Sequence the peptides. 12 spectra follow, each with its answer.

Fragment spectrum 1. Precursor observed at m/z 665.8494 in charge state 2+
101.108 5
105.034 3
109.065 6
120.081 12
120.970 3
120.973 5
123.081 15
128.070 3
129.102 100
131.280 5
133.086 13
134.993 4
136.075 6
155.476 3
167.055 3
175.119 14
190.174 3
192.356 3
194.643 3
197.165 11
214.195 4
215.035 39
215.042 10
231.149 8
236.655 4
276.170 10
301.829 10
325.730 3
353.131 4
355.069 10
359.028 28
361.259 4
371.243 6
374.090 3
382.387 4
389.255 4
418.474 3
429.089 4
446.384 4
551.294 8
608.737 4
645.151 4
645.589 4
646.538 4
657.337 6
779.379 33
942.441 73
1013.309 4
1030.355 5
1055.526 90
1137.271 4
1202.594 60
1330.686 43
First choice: KFLYNNFQTR (firm, 99%)
Modified residues: none | Error: +1.0 ppm | Intensity explained: 52% | Species: Synechocystis sp.
Marked peaks: 101.108 a1; 120.081 Imm-F; 136.075 Imm-Y; 175.119 y1; 276.170 b2; 361.259 a3; 371.243 b3-H2O; 389.255 b3; 551.294 y4; 657.337 parent-NH3²⁺; 779.379 y6; 942.441 y7; 1055.526 b8; 1202.594 y9; 1330.686 parent

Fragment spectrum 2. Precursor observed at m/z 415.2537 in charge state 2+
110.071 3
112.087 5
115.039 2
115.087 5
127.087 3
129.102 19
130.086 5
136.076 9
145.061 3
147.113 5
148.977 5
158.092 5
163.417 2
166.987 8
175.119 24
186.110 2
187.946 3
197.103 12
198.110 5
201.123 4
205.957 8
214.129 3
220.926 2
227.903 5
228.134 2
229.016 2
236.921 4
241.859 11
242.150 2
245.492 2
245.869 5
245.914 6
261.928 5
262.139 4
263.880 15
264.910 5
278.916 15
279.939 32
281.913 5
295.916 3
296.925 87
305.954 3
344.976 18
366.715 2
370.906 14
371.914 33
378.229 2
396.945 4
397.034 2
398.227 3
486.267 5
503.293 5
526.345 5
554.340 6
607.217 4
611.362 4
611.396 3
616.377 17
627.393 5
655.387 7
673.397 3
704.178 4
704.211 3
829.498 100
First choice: GRLNLTR (good, 85%)
Modified residues: none | Error: -0.2 ppm | Intensity explained: 33% | Species: Synechocystis sp.
Marked peaks: 112.087 Imm-R-NH3; 158.092 y1-NH3; 175.119 y1; 197.103 b2-NH3; 214.129 b2; 378.229 y6-NH3²⁺; 486.267 y4-NH3; 503.293 y4; 526.345 a5; 554.340 b5; 616.377 y5; 627.393 a6; 655.387 b6; 829.498 parent

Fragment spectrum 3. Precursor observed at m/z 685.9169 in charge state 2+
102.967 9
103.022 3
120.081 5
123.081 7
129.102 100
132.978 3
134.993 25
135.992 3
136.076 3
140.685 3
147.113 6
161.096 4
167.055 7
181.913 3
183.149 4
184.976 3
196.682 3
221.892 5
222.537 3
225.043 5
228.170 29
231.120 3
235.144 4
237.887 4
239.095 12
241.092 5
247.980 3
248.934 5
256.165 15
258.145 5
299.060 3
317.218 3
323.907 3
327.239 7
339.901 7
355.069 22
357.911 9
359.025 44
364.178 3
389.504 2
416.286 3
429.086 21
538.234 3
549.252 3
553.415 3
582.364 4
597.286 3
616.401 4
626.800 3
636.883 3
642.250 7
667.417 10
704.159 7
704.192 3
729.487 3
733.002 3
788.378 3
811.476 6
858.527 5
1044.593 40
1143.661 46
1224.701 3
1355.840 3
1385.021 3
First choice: VKVGEEISIVGIK (firm, 99%)
Modified residues: none | Error: +0.9 ppm | Intensity explained: 42% | Species: Synechocystis sp.
Marked peaks: 129.102 y1-H2O; 147.113 y1; 228.170 b2; 317.218 y3; 327.239 b3; 416.286 y4; 616.401 y6; 729.487 y7; 858.527 y8; 1044.593 y10; 1143.661 y11

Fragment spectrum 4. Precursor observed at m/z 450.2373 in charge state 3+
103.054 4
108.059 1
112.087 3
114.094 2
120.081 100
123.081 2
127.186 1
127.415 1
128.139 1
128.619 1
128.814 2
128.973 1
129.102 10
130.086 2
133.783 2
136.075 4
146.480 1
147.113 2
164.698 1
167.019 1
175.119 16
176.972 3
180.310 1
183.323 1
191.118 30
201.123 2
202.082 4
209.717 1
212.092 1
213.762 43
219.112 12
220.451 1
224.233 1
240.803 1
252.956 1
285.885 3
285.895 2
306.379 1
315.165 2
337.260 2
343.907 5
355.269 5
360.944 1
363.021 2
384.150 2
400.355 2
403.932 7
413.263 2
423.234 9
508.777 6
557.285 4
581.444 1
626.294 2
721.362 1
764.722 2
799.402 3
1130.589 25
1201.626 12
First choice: FANSIQEDLRR (good, 90%)
Modified residues: none | Error: +0.4 ppm | Intensity explained: 60% | Species: Synechocystis sp.
Marked peaks: 112.087 Imm-R-NH3; 120.081 Imm-F; 175.119 y1; 191.118 a2; 201.123 internal SI; 202.082 internal NS; 219.112 b2; 315.165 internal NSI; 508.777 y8²⁺; 557.285 y9-NH3²⁺; 799.402 y6-NH3; 1130.589 y9; 1201.626 y10

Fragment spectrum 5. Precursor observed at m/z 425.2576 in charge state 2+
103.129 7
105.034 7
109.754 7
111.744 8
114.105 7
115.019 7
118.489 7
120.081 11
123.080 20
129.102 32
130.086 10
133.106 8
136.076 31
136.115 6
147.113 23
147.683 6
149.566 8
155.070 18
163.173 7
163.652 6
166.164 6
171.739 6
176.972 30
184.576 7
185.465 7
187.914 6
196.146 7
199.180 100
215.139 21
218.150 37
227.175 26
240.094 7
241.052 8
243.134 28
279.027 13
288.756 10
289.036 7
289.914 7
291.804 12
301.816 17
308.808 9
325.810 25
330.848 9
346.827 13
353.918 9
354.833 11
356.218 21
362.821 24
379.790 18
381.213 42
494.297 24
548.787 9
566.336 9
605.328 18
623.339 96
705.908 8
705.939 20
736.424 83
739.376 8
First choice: ILEIYAK (firm, 99%)
Modified residues: none | Error: -0.1 ppm | Intensity explained: 56% | Species: Synechocystis sp.
Marked peaks: 129.102 y1-H2O; 130.086 y1-NH3; 136.076 Imm-Y; 147.113 y1; 199.180 a2; 215.139 internal LE-CO; 218.150 y2; 227.175 b2; 243.134 internal LE; 356.218 b3; 381.213 y3; 494.297 y4; 605.328 y5-H2O; 623.339 y5; 736.424 y6

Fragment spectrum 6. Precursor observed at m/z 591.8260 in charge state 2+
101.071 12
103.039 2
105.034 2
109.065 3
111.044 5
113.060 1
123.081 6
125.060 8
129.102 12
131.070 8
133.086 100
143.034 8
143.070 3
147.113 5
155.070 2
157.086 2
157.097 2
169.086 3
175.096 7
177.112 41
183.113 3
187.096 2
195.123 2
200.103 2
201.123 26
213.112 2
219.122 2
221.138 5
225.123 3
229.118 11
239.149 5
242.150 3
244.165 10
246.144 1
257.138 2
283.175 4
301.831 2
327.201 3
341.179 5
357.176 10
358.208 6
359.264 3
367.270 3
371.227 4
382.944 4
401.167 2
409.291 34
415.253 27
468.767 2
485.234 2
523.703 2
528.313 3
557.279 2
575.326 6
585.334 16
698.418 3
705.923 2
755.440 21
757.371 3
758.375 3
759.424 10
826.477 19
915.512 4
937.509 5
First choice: DLQAGLGGINPK (firm, 99%)
Modified residues: none | Error: -2.5 ppm | Intensity explained: 33% | Species: Synechocystis sp.
Marked peaks: 101.071 Imm-Q; 129.102 y1-H2O; 147.113 y1; 201.123 a2; 229.118 b2; 242.150 internal AGL; 244.165 y2; 341.179 y3-NH3; 357.176 b3; 358.208 y3; 485.234 b5; 528.313 y5; 585.334 y6; 698.418 y7; 755.440 y8; 826.477 y9; 937.509 y10-NH3

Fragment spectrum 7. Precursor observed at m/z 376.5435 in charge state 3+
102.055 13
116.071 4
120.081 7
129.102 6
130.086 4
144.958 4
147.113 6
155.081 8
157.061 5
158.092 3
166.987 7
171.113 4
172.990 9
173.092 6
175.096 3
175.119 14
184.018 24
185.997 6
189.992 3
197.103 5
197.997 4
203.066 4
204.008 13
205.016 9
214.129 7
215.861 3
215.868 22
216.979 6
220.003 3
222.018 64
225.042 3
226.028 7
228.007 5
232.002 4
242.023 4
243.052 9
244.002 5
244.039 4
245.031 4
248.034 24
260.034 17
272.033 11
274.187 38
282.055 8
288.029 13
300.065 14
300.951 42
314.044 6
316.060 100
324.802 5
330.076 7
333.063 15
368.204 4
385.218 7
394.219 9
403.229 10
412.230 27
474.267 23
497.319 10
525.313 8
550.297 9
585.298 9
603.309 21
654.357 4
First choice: GRPTIEAEVR (firm, 99%)
Modified residues: none | Error: -0.7 ppm | Intensity explained: 27% | Species: Synechocystis sp.
Marked peaks: 102.055 Imm-E; 158.092 y1-NH3; 175.119 y1; 197.103 b2-NH3; 214.129 b2; 274.187 y2; 385.218 y3-H2O; 394.219 b4-H2O; 403.229 y3; 412.230 b4; 474.267 y4; 497.319 a5; 525.313 b5; 585.298 y5-H2O; 603.309 y5; 654.357 b6

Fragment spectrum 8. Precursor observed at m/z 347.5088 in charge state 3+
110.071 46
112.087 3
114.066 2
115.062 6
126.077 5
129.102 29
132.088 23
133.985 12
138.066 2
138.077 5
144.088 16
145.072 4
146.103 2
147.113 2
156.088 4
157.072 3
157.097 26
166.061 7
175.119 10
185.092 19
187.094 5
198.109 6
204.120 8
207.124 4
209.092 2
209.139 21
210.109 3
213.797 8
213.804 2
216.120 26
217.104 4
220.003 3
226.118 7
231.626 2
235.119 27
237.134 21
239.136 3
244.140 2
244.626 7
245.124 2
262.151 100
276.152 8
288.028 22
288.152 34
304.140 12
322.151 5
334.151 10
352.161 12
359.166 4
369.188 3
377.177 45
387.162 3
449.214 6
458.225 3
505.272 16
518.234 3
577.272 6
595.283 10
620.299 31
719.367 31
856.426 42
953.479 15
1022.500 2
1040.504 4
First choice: SPHVDKDSR (firm, 99%)
Modified residues: none | Error: -0.1 ppm | Intensity explained: 63% | Species: Synechocystis sp.
Marked peaks: 110.071 Imm-H; 112.087 Imm-R-NH3; 157.097 a2; 175.119 y1; 185.092 b2; 207.124 internal PH-CO; 209.139 internal HV-CO; 235.119 internal PH; 237.134 internal HV; 244.140 y2-H2O; 244.626 y4-NH3²⁺; 245.124 y2-NH3; 262.151 y2; 304.140 b3-H2O; 322.151 b3; 352.161 internal HVD; 359.166 y3-H2O; 377.177 y3; 449.214 internal PHVD; 458.225 internal VDKD; 505.272 y4; 518.234 b5-H2O; 620.299 y5; 719.367 y6; 856.426 y7; 953.479 y8; 1040.504 parent

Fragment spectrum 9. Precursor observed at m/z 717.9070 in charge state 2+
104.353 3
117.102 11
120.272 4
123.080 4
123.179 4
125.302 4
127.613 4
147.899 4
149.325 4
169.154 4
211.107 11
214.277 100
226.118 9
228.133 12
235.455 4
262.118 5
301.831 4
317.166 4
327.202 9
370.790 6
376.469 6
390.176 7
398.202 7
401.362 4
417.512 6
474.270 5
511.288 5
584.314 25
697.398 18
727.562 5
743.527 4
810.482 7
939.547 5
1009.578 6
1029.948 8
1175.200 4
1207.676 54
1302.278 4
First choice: VQPTAQLIPNPTR (good, 90%)
Modified residues: none | Error: +0.3 ppm | Intensity explained: 37% | Species: Synechocystis sp.
Marked peaks: 211.107 b2-NH3; 228.133 b2; 398.202 internal QPTA; 511.288 internal PTAQL; 584.314 y5; 697.398 y6; 810.482 y7; 1009.578 y9; 1207.676 y11

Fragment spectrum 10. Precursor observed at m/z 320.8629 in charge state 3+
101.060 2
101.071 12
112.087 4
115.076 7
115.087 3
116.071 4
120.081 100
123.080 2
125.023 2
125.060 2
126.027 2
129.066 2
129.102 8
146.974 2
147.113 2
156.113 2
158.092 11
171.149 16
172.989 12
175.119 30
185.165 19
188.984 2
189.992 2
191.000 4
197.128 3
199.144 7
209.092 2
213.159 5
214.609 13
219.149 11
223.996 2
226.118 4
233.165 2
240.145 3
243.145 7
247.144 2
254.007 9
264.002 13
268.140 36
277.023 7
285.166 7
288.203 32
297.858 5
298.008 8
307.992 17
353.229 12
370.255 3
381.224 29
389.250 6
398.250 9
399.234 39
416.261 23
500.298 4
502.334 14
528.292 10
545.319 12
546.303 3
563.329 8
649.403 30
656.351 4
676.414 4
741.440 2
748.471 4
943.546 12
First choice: QRLFQLR (firm, 99%)
Modified residues: none | Error: +0.4 ppm | Intensity explained: 56% | Species: Synechocystis sp.
Marked peaks: 101.071 a1; 112.087 Imm-R-NH3; 120.081 Imm-F; 158.092 y1-NH3; 175.119 y1; 268.140 b2-NH3; 285.166 b2; 288.203 y2; 370.255 a3; 381.224 b3-NH3; 398.250 b3; 399.234 y3-NH3; 416.261 y3; 528.292 b4-NH3; 545.319 b4; 546.303 y4-NH3; 563.329 y4; 656.351 b5-NH3; 676.414 y5

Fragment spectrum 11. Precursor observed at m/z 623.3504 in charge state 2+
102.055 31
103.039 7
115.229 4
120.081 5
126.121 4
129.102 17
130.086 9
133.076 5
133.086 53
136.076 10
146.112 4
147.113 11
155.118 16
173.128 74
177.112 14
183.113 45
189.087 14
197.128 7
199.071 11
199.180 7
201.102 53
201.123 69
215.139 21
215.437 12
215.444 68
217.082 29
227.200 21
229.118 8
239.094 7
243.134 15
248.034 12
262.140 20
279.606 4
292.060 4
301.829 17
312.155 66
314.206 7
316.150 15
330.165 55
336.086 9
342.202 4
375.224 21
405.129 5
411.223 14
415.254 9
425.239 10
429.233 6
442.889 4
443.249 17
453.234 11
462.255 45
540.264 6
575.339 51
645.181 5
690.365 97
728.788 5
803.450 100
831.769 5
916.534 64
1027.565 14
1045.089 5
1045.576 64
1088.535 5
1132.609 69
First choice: LSELLDLSLDK (firm, 99%)
Modified residues: none | Error: -0.1 ppm | Intensity explained: 73% | Species: Synechocystis sp.
Marked peaks: 102.055 Imm-E; 129.102 y1-H2O; 130.086 y1-NH3; 147.113 y1; 173.128 a2; 183.113 b2-H2O; 189.087 internal SE-CO; 199.071 internal SE-H2O; 201.123 b2; 215.139 internal EL-CO; 217.082 internal SE; 229.118 internal LD; 243.134 internal EL; 262.140 y2; 312.155 b3-H2O; 314.206 internal LSL; 316.150 internal DLS; 330.165 b3; 342.202 internal LLD; 375.224 y3; 415.254 a4; 425.239 b4-H2O; 429.233 internal LDLS; 443.249 b4; 462.255 y4; 575.339 y5; 690.365 y6; 803.450 y7; 916.534 y8; 1027.565 y9-H2O; 1045.576 y9; 1132.609 y10

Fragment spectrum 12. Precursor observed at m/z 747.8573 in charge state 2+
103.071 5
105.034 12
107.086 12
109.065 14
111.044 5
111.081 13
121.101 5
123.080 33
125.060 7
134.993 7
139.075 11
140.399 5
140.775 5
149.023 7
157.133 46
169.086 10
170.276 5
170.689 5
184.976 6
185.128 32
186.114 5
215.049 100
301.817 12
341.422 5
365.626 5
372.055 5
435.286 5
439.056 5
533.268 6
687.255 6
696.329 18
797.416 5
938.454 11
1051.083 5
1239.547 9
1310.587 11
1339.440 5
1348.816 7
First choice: AIADGEEIYQETR (good, 90%)
Modified residues: none | Error: +0.2 ppm | Intensity explained: 28% | Species: Synechocystis sp.
Marked peaks: 157.133 a2; 185.128 b2; 533.268 y4; 696.329 y5; 938.454 y7; 1239.547 y10; 1310.587 y11

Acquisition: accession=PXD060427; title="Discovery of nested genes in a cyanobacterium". Sample organism: Synechocystis sp. PCC 6803. Cleaved with trypsin. Instrument used: Q Exactive HF. Where isotope peaks gave a fragment's charge, it was converted to its singly charged m/z.